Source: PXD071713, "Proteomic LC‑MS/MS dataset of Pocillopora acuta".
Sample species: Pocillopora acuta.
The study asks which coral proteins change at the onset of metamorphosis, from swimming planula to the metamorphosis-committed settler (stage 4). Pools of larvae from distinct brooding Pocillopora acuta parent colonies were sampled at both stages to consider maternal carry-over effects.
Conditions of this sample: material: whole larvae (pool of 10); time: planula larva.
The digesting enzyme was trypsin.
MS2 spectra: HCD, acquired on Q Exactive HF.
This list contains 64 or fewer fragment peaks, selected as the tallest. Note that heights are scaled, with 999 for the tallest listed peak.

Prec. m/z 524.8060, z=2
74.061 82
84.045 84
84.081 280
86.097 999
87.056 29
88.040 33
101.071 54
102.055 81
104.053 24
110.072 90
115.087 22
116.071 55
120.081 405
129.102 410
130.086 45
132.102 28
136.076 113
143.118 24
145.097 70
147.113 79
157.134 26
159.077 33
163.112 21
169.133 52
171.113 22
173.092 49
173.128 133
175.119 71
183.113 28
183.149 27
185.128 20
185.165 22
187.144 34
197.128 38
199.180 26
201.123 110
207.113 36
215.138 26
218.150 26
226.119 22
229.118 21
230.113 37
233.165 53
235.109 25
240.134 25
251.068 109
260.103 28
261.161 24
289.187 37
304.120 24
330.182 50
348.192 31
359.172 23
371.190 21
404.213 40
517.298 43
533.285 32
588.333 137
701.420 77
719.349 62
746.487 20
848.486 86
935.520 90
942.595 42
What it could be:
1. ISFLALDAAK 99%
Mods: none
Calculated mass: 1047.5964 Da
Share of listed intensity explained: 68%
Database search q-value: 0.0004
Protein match: ATP synthase subunit (PMEA_00023055, A0AAU9XG43)
Observed mass: 1047.597 Da
Order taken from the database: none
Interpreted peaks: 84.08 [imm. K-NH3] | 86.10 [imm. L/I] | 88.04 [imm. D] | 120.08 [imm. F] | 129.10 [y1-H2O] | 130.09 [y1-NH3] | 147.11 [y1] | 157.13 [int LA-CO] | 173.13 [a2] | 183.11 [b2-H2O] | 185.13 [int LA] | 201.12 [b2] | 207.11 [int SF-CO] | 218.15 [y2] | 229.12 [int LD] | 233.17 [int FL-CO] | 235.11 [int SF] | 261.16 [int FL] | 289.19 [y3] | 330.18 [b3-H2O] | 348.19 [b3] | 371.19 [int ALDA] | 404.21 [y4] | 517.30 [y5] | 588.33 [y6] | 701.42 [y7] | 848.49 [y8] | 935.52 [y9]